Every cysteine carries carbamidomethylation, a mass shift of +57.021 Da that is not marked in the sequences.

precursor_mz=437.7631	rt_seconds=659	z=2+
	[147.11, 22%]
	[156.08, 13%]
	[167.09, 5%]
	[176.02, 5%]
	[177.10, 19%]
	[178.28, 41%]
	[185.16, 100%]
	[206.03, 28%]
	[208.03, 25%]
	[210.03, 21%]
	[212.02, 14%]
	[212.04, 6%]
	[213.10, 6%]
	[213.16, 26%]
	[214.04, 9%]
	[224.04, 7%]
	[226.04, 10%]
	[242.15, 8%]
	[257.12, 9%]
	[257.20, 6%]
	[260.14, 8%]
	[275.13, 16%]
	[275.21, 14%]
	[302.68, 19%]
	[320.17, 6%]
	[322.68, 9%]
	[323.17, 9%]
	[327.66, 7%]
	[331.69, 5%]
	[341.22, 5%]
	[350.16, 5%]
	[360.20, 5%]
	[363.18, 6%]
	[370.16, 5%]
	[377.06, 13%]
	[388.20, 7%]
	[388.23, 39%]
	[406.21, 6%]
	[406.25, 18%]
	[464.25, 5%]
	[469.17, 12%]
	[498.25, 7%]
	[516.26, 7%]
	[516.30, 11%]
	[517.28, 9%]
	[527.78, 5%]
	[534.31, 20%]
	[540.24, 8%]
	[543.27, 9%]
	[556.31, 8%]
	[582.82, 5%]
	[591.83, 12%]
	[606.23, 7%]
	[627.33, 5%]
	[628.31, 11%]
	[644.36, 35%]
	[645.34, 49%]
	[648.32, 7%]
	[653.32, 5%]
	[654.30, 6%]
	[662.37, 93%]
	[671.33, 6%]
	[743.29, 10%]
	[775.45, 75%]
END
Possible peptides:
* VLQQMKK	99%
Elemental formula: C38H71N11O10S
Precursor error: +1.2 ppm
Matched intensity: 54%
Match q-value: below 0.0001
Precursor neutral mass: 873.512 Da
Order not fixed by the main ion series: none
Peak labels:
a2 185.16
y5 662.37
y6 775.45
y5-NH3 645.34
y6²⁺ 388.23
b2 213.16
y1 147.11
y4 534.31
y3 406.25
y2 275.21
y4-H2O 516.30
y4-NH3 517.28
int QQ 257.12
y5-NH3²⁺ 323.17
int MK 260.14
int LQ 242.15
int QMK 388.20
int QQMK 516.26
y2-H2O 257.20
b3 341.22
y5²⁺ 331.69

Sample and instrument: Species listed for the study: Homo sapiens and Mus musculus. Cleavage enzyme: trypsin. These are HCD spectra acquired on Orbitrap Fusion Lumos.